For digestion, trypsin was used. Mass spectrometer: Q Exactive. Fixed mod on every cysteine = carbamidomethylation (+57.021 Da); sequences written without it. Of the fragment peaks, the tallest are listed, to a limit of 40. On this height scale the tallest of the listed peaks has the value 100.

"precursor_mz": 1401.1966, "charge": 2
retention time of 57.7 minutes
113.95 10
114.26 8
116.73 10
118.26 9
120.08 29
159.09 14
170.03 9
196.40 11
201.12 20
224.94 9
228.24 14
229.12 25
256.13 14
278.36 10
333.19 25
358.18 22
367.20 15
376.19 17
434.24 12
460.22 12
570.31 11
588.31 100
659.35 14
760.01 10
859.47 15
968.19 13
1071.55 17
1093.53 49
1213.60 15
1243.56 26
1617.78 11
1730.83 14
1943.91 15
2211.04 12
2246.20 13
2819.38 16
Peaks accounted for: 120.08 is imm F, 159.09 is imm W, 201.12 is a2, 229.12 is b2, 256.13 is int. APS, 333.19 is y2, 358.18 is b3-H2O, 376.19 is b3, 434.24 is y3, 570.31 is y5-H2O, 588.31 is y5, 659.35 is y6, 859.47 is y8, 1071.55 is y10, 1213.60 is y22 2+, 1243.56 is b11, 1617.78 is b14, 1730.83 is b15
Best match: EVFAPSSIFQDNFLIPDISAPGTWK with a sodium ion in place of a proton (+21.982 Da) (unlocalised) [40%]